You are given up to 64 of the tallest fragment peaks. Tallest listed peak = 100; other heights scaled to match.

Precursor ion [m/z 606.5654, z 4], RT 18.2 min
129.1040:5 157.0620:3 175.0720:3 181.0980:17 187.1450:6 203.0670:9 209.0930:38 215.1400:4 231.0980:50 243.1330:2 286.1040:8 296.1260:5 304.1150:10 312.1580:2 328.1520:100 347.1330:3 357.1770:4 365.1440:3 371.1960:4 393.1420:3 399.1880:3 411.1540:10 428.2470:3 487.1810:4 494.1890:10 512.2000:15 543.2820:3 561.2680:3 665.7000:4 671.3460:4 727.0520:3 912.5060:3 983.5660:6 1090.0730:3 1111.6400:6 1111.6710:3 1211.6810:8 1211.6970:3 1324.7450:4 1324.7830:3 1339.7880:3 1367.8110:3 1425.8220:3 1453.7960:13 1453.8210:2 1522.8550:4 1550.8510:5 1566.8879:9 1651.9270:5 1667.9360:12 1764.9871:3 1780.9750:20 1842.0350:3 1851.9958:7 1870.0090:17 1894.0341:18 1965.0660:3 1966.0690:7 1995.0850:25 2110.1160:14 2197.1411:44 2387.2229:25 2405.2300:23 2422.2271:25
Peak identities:
int. SD-CO	175.0720
int. TI-CO	187.1450
int. SD	203.0670
b2-H2O	209.0930
int. TI	215.1400
y2	231.0980
int. IE	243.1330
int. SDT-H2O	286.1040
b3-H2O	296.1260
int. SDT	304.1150
y3	328.1520
int. IEN	357.1770
b4-H2O	411.1540
int. KEGI	428.2470
b5-H2O	512.2000
y18^3	665.7000
y20-H2O^2	1090.0730
y15	1651.9270
y17	1894.0341
y18	1995.0850
y19	2110.1160
y20	2197.1411
Best candidate: EPSDTIENVKAKIQDKEGIPPD
Posterior probability: 0.90
Modified residues: none | Formula: C104H171N27O39 | Theoretical neutral mass: 2422.2227 Da | Share of listed intensity explained: 56% | Backbone bonds with an ion: 7 of 21 | Neutral mass: 2422.232 Da | Stretches of unproven order: E1-P2, I6-E7, N8-I19, P21-D22

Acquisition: The specimen is from Homo sapiens. Conditions of this sample: run type: fraction series; strain: IHW09072; material: HLA-homozygous B lymphoblastoid cells; medium: RPMI with 15% fetal bovine serum and sodium pyruvate; extract: HLA-DQ-bound peptides (SPVL3 antibody affinity eluate); fraction: RP-HPLC fraction 20. The experiment did not involve protease digestion of the sample. Mass spectrometer used: TripleTOF 5600.